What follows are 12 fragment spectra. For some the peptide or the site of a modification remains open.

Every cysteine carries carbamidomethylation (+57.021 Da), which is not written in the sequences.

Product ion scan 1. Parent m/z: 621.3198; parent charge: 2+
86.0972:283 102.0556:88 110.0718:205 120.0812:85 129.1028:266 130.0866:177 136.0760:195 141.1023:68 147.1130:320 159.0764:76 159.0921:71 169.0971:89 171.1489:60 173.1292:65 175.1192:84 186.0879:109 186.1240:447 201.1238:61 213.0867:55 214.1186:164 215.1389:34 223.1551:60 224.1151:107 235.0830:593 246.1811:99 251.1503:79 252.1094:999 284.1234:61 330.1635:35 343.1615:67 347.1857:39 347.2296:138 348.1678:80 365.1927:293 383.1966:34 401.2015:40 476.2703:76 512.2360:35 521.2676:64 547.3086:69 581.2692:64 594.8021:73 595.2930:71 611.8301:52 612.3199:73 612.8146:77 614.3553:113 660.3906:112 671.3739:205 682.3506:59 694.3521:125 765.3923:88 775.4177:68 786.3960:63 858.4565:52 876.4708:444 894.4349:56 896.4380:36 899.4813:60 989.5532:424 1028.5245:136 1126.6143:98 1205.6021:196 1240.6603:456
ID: NHLTDLAETVK selected as M+1 - 90%
Molecular formula: C53H89N15O19
Peak annotations: 86.0972 -> Imm-L/I | 102.0556 -> Imm-E | 110.0718 -> Imm-H | 129.1028 -> y1-H2O | 130.0866 -> y1-NH3 | 147.1130 -> y1 | 173.1292 -> TV-CO internal | 201.1238 -> TV internal | 215.1389 -> LT internal | 223.1551 -> HL-CO internal | 224.1151 -> a2 | 235.0830 -> b2-NH3 | 246.1811 -> y2 | 251.1503 -> HL internal | 252.1094 -> b2 | 330.1635 -> LTD internal | 347.1857 -> b3-H2O | 347.2296 -> y3 | 348.1678 -> b3-NH3 | 365.1927 -> b3 | 383.1966 -> b7 2+ | 401.2015 -> TDLA internal | 476.2703 -> y4 | 547.3086 -> y5 | 581.2692 -> b5 | 611.8301 -> prec-H2O 2+ | 612.3199 -> prec-NH3 2+ | 660.3906 -> y6 | 694.3521 -> b6 | 765.3923 -> b7 | 775.4177 -> y7 | 858.4565 -> y8-H2O | 876.4708 -> y8 | 894.4349 -> b8 | 989.5532 -> y9 | 1126.6143 -> y10 | 1240.6603 -> prec

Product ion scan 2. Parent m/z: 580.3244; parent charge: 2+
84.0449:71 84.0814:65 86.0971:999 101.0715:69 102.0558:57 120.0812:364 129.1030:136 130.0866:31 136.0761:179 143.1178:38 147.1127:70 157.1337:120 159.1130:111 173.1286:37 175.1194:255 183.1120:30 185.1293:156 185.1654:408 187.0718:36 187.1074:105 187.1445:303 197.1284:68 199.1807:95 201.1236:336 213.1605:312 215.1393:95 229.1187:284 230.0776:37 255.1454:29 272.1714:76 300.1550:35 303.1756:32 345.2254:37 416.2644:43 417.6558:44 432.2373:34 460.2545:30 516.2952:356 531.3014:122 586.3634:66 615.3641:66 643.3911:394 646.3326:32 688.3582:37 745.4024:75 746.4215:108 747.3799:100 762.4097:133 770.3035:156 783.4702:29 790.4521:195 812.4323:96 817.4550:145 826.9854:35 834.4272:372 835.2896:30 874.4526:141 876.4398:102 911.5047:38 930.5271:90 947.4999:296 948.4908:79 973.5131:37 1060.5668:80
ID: VLISTDVWAR - 90%
Molecular formula: C53H86N14O15
Precursor error: -4.7 ppm
Peak annotations: 86.0971 -> Imm-L/I | 175.1194 -> y1 | 185.1654 -> a2 | 213.1605 -> b2 | 432.2373 -> y3 | 531.3014 -> y4 | 646.3326 -> y5 | 747.3799 -> y6 | 947.4999 -> y8

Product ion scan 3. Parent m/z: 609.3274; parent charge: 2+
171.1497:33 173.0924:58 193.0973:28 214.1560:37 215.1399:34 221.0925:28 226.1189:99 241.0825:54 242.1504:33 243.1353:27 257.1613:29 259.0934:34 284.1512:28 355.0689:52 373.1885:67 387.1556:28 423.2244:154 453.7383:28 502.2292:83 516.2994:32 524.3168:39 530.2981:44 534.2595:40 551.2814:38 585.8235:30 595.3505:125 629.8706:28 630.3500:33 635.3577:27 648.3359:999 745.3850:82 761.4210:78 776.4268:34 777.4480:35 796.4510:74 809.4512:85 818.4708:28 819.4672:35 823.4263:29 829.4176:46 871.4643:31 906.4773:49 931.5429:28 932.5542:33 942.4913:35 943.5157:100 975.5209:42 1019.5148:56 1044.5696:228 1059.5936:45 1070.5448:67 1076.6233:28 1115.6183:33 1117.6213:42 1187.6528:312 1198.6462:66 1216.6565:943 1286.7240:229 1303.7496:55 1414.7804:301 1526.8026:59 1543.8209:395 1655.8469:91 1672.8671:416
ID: no reliable match

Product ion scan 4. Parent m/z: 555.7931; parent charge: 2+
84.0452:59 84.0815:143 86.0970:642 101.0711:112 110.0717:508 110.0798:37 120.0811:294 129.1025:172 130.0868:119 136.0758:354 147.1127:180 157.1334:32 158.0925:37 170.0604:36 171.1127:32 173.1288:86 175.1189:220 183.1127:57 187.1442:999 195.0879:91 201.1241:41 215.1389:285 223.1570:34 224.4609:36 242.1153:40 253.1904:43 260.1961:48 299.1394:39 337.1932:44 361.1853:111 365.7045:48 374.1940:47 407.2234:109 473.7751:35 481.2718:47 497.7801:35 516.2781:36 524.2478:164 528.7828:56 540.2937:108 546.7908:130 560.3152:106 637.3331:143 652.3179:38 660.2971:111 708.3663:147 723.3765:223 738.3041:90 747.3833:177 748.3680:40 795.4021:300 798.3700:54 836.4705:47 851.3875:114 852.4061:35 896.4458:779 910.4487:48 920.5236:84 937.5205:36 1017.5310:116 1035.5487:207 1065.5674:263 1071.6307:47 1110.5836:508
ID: TLTSALYGER - 99%
Molecular formula: C48H79N13O17
Precursor error: -0.0 ppm
Specificity: one end was not made by the enzyme
Peak annotations: 84.0452 -> Imm-E-H2O | 86.0970 -> Imm-L/I | 136.0758 -> Imm-Y | 158.0925 -> y1-NH3 | 175.1189 -> y1 | 187.1442 -> a2 | 215.1389 -> b2 | 361.1853 -> y3 | 524.2478 -> y4 | 546.7908 -> prec-H2O 2+ | 637.3331 -> y5 | 708.3663 -> y6 | 795.4021 -> y7 | 896.4458 -> y8 | 1110.5836 -> prec

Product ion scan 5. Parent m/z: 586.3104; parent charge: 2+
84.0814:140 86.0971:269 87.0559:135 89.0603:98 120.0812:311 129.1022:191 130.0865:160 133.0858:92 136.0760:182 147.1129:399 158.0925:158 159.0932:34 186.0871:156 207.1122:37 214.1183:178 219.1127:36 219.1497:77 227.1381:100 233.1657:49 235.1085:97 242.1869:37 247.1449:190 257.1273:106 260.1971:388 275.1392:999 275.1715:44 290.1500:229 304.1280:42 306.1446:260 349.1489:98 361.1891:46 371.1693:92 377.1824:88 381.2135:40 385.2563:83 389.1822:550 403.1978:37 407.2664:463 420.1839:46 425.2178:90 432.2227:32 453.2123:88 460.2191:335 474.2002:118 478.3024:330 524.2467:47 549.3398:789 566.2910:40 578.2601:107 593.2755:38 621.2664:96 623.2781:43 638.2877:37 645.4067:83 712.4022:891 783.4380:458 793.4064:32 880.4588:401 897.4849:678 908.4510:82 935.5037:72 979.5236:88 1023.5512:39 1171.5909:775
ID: (fo)-FVNAYAAFLK - 85%
Molecular formula: C58H82N12O14
Precursor error: -0.9 ppm
Peak annotations: 84.0814 -> Imm-K-NH3 | 86.0971 -> Imm-L/I | 87.0559 -> Imm-N | 120.0812 -> Imm-F | 129.1022 -> y1-H2O | 130.0865 -> y1-NH3 | 136.0760 -> Imm-Y | 147.1129 -> y1 | 158.0925 -> NA-CO internal | 186.0871 -> NA internal | 207.1122 -> AY-CO internal | 214.1183 -> VN internal | 219.1127 -> AF internal | 235.1085 -> AY internal | 242.1869 -> y2-H2O | 247.1449 -> a2 | 257.1273 -> b2-H2O | 260.1971 -> y2 | 275.1392 -> b2 | 275.1715 -> y5 2+ | 290.1500 -> AAF internal | 306.1446 -> AYA internal | 349.1489 -> NAY internal | 361.1891 -> a3 | 371.1693 -> b3-H2O | 377.1824 -> AYAA internal | 389.1822 -> b3 | 407.2664 -> y3 | 432.2227 -> a4 | 453.2123 -> YAAF internal | 460.2191 -> b4 | 478.3024 -> y4 | 549.3398 -> y5 | 623.2781 -> b5 | 712.4022 -> y6 | 783.4380 -> y7 | 880.4588 -> y8-NH3 | 897.4849 -> y8 | 979.5236 -> y9-NH3

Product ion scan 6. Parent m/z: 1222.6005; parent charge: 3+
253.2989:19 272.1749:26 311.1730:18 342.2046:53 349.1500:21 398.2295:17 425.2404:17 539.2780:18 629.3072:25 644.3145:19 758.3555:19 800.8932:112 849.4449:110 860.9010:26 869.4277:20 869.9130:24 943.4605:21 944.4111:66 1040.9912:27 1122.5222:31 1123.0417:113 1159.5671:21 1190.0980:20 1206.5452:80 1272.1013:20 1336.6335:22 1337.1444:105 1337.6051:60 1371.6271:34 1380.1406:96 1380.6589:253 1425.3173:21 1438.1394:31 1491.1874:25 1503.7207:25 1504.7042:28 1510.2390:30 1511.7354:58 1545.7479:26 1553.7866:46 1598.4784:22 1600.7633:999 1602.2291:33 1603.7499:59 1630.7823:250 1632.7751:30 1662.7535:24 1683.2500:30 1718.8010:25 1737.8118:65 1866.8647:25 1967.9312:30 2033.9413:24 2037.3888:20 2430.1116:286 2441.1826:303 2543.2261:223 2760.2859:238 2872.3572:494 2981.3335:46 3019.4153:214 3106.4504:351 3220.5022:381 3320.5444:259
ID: VELTNSFLSELWYTLEHPPSIYVGEEYQYR selected as M+3 - 99%
Molecular formula: C171H244N38O52
Peak annotations: 342.2046 -> b3 | 349.1500 -> NSF internal | 425.2404 -> b4-H2O | 539.2780 -> b5-H2O | 629.3072 -> y4 | 644.3145 -> b6 | 758.3555 -> y5 | 800.8932 -> y13 2+ | 860.9010 -> y14-NH3 2+ | 869.4277 -> y14 2+ | 944.4111 -> y7 | 1040.9912 -> y17 2+ | 1122.5222 -> y18 2+ | 1206.5452 -> y9 | 1272.1013 -> y20 2+ | 1336.6335 -> y21 2+ | 1337.1444 -> y21 2+ 13C | 1371.6271 -> y22-NH3 2+ | 1380.1406 -> y22 2+ | 1503.7207 -> y12 | 1510.2390 -> y24 2+ | 1600.7633 -> y13 | 1602.2291 -> y26-NH3 2+ | 1737.8118 -> y14 | 1866.8647 -> y15 | 2430.1116 -> y19 | 2543.2261 -> y20 | 2872.3572 -> y23 | 3019.4153 -> y24 | 3106.4504 -> y25 | 3220.5022 -> y26

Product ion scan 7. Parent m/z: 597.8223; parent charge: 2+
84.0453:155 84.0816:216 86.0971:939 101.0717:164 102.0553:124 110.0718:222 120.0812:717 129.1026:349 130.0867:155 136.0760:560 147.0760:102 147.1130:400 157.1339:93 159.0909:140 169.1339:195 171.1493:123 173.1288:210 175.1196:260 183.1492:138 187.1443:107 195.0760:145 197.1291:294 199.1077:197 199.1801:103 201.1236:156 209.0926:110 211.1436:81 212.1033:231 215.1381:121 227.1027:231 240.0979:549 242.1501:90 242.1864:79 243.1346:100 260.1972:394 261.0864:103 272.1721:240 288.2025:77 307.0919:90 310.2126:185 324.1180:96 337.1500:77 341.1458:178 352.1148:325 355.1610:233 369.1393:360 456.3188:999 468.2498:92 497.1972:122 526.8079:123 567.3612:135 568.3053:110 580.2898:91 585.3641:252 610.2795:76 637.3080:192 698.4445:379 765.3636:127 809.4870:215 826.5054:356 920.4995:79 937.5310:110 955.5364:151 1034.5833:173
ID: (fo)-NPEQLEPVLK - 90%
Molecular formula: C53H87N13O18
Precursor error: +0.7 ppm
Peak annotations: 84.0453 -> Imm-E-H2O | 84.0816 -> Imm-K-NH3 | 86.0971 -> Imm-L/I | 101.0717 -> Imm-Q | 102.0553 -> Imm-E | 129.1026 -> y1-H2O | 130.0867 -> y1-NH3 | 147.1130 -> y1 | 169.1339 -> PV-CO internal | 197.1291 -> PV internal | 199.1077 -> PE-CO internal | 209.0926 -> PE-H2O internal | 212.1033 -> a2 | 215.1381 -> LE-CO internal | 227.1027 -> PE internal | 240.0979 -> b2 | 242.1501 -> QL internal | 242.1864 -> y2-H2O | 243.1346 -> LE internal | 260.1972 -> y2 | 310.2126 -> PVL internal | 337.1500 -> PEQ-H2O internal | 341.1458 -> a3 | 352.1148 -> b3-NH3 | 355.1610 -> PEQ internal | 369.1393 -> b3 | 456.3188 -> y4 | 497.1972 -> b4 | 526.8079 -> y9 2+ | 567.3612 -> y5-H2O | 585.3641 -> y5 | 610.2795 -> b5 | 698.4445 -> y6 | 809.4870 -> y7-NH3 | 826.5054 -> y7 | 937.5310 -> y8-H2O | 955.5364 -> y8 | 1034.5833 -> y9-H2O

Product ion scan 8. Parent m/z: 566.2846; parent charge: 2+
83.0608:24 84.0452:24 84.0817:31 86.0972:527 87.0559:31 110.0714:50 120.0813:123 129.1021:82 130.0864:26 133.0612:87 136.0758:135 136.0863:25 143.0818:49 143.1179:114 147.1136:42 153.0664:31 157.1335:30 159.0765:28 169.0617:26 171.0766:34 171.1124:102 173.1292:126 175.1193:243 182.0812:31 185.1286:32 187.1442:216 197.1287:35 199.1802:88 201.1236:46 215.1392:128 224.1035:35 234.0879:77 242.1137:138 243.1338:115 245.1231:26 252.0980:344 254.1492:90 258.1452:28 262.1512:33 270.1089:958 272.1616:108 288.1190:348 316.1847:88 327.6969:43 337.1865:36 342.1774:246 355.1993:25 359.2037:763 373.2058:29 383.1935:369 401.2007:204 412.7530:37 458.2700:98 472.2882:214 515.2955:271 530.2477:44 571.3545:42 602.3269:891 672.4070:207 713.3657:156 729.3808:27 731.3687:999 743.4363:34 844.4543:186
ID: (fo)-ASTLESGVPSR - 85%
Molecular formula: C46H78N14O19
Precursor error: -1.9 ppm
Peak annotations: 84.0452 -> Imm-E-H2O | 86.0972 -> Imm-L/I | 159.0765 -> a2 | 169.0617 -> b2-H2O | 175.1193 -> y1 | 187.1442 -> TL-CO internal | 197.1287 -> VP internal | 215.1392 -> TL internal | 243.1338 -> LE internal | 245.1231 -> y2-NH3 | 254.1492 -> GVP internal | 262.1512 -> y2 | 270.1089 -> b3-H2O | 288.1190 -> b3 | 342.1774 -> y3-NH3 | 359.2037 -> y3 | 373.2058 -> a4 | 383.1935 -> b4-H2O | 401.2007 -> b4 | 458.2700 -> y4 | 515.2955 -> y5 | 530.2477 -> b5 | 602.3269 -> y6 | 731.3687 -> y7 | 844.4543 -> y8

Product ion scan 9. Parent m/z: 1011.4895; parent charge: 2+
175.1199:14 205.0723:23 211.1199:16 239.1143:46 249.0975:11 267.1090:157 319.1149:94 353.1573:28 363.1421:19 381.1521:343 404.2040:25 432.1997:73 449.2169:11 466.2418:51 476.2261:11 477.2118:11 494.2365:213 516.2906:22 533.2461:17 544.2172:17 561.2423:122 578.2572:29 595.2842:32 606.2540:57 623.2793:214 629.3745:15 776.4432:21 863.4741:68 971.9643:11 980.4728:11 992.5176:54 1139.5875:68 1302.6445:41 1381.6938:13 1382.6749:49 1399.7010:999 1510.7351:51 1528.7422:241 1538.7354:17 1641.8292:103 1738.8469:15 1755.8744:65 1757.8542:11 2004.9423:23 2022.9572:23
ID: (fo)-THNLEPYFESFINNLR - 85%
Molecular formula: C92H132N24O28
Precursor error: +0.1 ppm
Peak annotations: 175.1199 -> y1 | 239.1143 -> a2 | 249.0975 -> b2-H2O | 267.1090 -> b2 | 353.1573 -> a3 | 363.1421 -> b3-H2O | 381.1521 -> b3 | 466.2418 -> a4 | 476.2261 -> b4-H2O | 477.2118 -> b4-NH3 | 494.2365 -> b4 | 516.2906 -> y4 | 595.2842 -> a5 | 606.2540 -> b5-NH3 | 623.2793 -> b5 | 629.3745 -> y5 | 776.4432 -> y6 | 863.4741 -> y7 | 992.5176 -> y8 | 1139.5875 -> y9 | 1302.6445 -> y10 | 1381.6938 -> y11-H2O | 1382.6749 -> y11-NH3 | 1399.7010 -> y11 | 1510.7351 -> y12-H2O | 1528.7422 -> y12 | 1641.8292 -> y13 | 1738.8469 -> y14-NH3 | 1755.8744 -> y14

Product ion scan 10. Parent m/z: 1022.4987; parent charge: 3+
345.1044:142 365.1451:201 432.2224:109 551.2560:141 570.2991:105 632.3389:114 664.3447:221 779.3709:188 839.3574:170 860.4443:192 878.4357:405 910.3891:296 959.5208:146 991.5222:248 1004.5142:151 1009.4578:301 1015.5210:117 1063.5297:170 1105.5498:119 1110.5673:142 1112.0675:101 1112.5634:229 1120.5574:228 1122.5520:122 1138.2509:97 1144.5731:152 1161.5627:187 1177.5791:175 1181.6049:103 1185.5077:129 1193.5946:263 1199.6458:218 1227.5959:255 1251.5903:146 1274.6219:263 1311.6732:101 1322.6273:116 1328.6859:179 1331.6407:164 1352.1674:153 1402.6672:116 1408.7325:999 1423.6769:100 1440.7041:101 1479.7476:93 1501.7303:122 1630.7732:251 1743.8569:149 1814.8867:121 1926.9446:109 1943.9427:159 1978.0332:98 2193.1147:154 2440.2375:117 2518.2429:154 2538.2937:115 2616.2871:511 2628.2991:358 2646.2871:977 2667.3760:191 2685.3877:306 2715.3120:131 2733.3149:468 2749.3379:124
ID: LRGQDPN(deam)SEYIQVELAEIVANEEYER - 75%
Peak annotations: 570.2991 -> b5 | 839.3574 -> y6 | 910.3891 -> y7 | 1009.4578 -> y8 | 1105.5498 -> b20-NH3 2+ | 1122.5520 -> y9 | 1251.5903 -> y10 | 1274.6219 -> b11 | 1322.6273 -> y11 | 1402.6672 -> b12 | 1501.7303 -> b13 | 1630.7732 -> b14 | 1743.8569 -> b15 | 1814.8867 -> b16 | 1926.9446 -> b17-NH3 | 1943.9427 -> b17

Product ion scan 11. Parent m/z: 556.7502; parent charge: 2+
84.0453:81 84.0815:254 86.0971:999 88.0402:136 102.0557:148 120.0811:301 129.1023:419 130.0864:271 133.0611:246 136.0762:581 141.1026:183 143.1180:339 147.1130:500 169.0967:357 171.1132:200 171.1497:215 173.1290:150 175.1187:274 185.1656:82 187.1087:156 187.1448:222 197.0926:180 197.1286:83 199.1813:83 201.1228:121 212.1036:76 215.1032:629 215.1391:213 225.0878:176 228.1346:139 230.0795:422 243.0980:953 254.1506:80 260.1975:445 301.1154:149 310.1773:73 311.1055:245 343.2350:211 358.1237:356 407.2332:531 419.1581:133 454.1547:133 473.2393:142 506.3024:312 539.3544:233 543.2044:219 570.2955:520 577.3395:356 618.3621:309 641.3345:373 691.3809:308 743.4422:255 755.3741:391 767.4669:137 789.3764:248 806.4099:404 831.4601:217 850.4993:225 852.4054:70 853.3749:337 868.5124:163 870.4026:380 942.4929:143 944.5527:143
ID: (fo)-DVDNAYM(ox)IK - 85%
Molecular formula: C47H73N11O18S
Precursor error: +0.2 ppm
Peak annotations: 84.0815 -> Imm-K-NH3 | 86.0971 -> Imm-L/I | 88.0402 -> Imm-D | 129.1023 -> y1-H2O | 130.0864 -> y1-NH3 | 136.0762 -> Imm-Y | 147.1130 -> y1 | 215.1032 -> a2 | 225.0878 -> b2-H2O | 230.0795 -> DN internal | 243.0980 -> b2 | 260.1975 -> y2 | 301.1154 -> DNA internal | 311.1055 -> YM(ox) internal | 343.2350 -> y3-CH4SO | 358.1237 -> b3 | 407.2332 -> y3 | 454.1547 -> b4-H2O | 543.2044 -> b5 | 570.2955 -> y4 | 641.3345 -> y5 | 691.3809 -> y6-CH4SO | 755.3741 -> y6 | 806.4099 -> y7-CH4SO | 853.3749 -> y7-NH3 | 870.4026 -> y7

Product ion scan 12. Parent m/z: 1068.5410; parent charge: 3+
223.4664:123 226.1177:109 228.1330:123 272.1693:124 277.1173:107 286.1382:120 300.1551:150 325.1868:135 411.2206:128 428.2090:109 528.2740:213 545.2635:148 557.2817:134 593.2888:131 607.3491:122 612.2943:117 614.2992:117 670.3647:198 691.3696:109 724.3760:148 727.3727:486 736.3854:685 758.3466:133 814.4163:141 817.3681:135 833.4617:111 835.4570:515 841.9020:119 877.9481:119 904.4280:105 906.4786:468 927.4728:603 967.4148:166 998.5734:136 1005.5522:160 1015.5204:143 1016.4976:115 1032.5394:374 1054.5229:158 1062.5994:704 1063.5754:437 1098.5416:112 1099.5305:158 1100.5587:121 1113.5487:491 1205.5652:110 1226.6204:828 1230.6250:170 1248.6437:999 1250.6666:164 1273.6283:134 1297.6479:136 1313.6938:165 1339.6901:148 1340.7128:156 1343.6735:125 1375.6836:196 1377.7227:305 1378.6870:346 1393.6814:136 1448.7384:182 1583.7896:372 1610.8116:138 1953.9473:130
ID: REEIAQSIGEIIEDVAAEWGVAVESM(ox)LIK selected as M+2 - 90%
Molecular formula: C140H229N35O48S
Peak annotations: 228.1330 -> GVA internal | 286.1382 -> DVA internal | 300.1551 -> b5 2+ | 528.2740 -> b4 | 557.2817 -> b10 2+ | 607.3491 -> y5 | 670.3647 -> b12 2+ | 727.3727 -> b6 | 736.3854 -> y6 | 814.4163 -> b7 | 835.4570 -> y7 | 906.4786 -> y8 | 927.4728 -> b8 | 1005.5522 -> y9 | 1062.5994 -> y10 | 1100.5587 -> y20-H2O 2+ | 1113.5487 -> b10 | 1226.6204 -> b11 | 1248.6437 -> y11 | 1377.7227 -> y12 | 1448.7384 -> y13 | 1583.7896 -> b14 | 1953.9473 -> b18

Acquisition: Organism(s): Sordaria macrospora. Cleaved with trypsin. MS/MS acquired on Q Exactive HF. Peaks come from MaxQuant's processed lists, in which most multiply charged fragments are given as 1+.